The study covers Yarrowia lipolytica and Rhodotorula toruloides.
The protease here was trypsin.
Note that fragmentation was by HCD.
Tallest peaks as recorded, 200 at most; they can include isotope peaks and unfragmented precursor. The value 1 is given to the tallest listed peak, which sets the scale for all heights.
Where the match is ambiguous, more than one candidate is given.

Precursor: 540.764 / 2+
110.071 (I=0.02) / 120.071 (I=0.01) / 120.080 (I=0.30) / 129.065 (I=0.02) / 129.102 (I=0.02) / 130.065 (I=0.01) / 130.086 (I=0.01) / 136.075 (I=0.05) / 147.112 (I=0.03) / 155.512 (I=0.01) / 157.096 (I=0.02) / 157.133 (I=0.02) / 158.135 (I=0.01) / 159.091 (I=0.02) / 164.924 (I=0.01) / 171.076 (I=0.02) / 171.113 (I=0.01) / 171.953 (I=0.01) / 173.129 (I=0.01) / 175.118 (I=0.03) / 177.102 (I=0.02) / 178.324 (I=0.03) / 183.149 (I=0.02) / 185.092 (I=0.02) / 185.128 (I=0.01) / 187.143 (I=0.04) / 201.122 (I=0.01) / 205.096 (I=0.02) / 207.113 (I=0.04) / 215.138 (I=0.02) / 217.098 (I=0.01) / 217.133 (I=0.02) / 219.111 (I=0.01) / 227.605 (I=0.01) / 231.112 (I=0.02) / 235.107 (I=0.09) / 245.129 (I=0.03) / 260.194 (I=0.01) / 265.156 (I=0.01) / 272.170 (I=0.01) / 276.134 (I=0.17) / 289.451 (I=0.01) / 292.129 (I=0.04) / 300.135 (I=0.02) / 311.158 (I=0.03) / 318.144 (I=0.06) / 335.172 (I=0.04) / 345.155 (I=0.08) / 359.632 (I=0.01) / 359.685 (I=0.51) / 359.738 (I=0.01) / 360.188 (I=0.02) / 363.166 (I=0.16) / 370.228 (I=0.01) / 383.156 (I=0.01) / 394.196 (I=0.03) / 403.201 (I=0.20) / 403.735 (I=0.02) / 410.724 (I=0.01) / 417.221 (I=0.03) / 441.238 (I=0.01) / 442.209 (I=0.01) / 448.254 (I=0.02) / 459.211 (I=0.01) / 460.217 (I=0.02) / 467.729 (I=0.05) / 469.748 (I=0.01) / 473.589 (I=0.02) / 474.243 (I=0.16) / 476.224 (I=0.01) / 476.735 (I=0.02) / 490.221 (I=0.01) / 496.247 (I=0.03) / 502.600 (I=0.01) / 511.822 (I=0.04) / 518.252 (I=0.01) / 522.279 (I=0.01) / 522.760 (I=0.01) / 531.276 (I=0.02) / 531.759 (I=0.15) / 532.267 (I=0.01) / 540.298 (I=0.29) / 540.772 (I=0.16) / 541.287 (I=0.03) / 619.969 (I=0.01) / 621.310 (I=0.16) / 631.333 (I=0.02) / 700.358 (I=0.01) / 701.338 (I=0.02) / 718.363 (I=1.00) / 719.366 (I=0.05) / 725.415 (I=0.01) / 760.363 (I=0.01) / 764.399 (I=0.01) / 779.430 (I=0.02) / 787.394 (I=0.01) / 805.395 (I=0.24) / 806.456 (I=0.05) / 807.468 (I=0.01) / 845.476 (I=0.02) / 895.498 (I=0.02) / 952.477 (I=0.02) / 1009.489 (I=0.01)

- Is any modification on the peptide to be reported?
  None to report.

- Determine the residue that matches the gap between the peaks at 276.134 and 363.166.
  The gap comes to 87.032. The residue that fits is serine (S), residue mass 87.032.

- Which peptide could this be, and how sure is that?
  AGFSPFGGNAR (confidence 99%)

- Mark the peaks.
  F immonium: 120.080
b2: 129.065
internal SP-28: 157.096
y1: 175.118
internal GF-28: 177.102
internal SP: 185.092
internal GF: 205.096
internal FS-28: 207.113
internal FS-18: 217.098
internal PF-28: 217.133
internal FS: 235.107
internal PF: 245.129
b3: 276.134
internal GFS: 292.129
y6(2+): 311.158
a4: 335.172
b4-18: 345.155
y7(2+): 359.685
y7(2+) 13C: 360.188
b4: 363.166
y8-18(2+): 394.196
y8(2+): 403.201
y4: 417.221
b5-18: 442.209
b5: 460.217
y9-18(2+): 467.729
y5: 474.243
y9(2+): 476.735
prec-18(2+): 531.759
y6: 621.310
y7-17: 701.338
y7: 718.363
y7 13C: 719.366
y8: 805.395
y10: 1009.489